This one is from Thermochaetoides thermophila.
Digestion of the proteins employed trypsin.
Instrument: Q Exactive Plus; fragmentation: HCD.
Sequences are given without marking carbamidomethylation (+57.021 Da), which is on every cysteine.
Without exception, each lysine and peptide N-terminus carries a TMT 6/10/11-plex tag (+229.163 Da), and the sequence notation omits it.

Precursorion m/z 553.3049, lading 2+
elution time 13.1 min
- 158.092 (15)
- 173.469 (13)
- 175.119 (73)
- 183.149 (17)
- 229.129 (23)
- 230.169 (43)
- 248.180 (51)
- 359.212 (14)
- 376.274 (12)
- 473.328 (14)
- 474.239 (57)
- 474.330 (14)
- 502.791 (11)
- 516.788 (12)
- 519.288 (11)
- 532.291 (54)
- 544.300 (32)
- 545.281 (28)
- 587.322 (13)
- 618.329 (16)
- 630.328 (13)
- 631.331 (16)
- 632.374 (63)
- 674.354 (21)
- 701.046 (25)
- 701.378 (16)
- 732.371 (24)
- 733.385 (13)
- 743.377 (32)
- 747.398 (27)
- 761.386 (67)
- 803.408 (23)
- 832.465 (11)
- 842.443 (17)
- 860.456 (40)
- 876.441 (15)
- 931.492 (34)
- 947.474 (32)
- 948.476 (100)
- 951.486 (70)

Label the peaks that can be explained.
175.119: y1 +R
519.288: y5
632.374: y6 +L
747.398: y7 +D
359.212: b1 +E
474.239: b2 +D
587.322: b3 +L
674.354: b4 +S
761.386: b5 +S
860.456: b6 +V
931.492: b7 +A
158.092: y1-NH3
229.129: y2-NH3
743.377: b5-H2O
842.443: b6-H2O
832.465: a6
544.300: p-H2O++
230.169: cleaved tag

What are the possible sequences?
* EDLSSVAR	very high, 99%

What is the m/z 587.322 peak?
The peak at m/z 587.322 is b3: the first 3 residues (EDL), charge 1+.

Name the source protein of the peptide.
Nudix hydrolase domain-containing protein (CTHT_0071040, G0SFJ3, Chaetomium thermophilum), residues 26 to 33.